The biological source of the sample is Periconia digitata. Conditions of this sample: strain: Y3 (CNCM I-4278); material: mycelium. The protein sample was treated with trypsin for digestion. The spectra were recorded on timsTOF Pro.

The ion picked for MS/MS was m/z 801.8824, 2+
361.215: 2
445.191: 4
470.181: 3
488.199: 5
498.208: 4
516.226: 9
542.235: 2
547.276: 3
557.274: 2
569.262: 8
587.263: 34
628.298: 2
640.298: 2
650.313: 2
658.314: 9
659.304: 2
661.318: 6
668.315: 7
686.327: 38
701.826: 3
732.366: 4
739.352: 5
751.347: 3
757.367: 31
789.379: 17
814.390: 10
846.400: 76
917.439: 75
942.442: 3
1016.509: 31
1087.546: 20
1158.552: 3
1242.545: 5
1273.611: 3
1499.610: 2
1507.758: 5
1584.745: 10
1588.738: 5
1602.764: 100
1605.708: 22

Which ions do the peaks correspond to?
{"361.215": "y3", "547.276": "y5", "661.318": "y6", "732.366": "y7", "789.379": "y8", "846.400": "y9", "917.439": "y10", "1016.509": "y11", "1087.546": "y12", "1273.611": "y14", "701.826": "y15^2", "445.191": "b4", "516.226": "b5", "587.263": "b6", "686.327": "b7", "757.367": "b8", "814.390": "b9", "942.442": "b11", "1242.545": "b14", "628.298": "y14-H2O^2", "498.208": "b5-H2O", "569.262": "b6-H2O", "668.315": "b7-H2O", "739.352": "b8-H2O", "1602.764": "precursor"}

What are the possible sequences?
1) VTEDAAVAGGANGESVR, 0.99

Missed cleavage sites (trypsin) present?
Zero.

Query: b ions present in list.
b4, b5, b6, b7, b8, b9, b11 and b14.

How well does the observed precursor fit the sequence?
A theoretical m/z of 801.8895 puts the error at -8.9 ppm.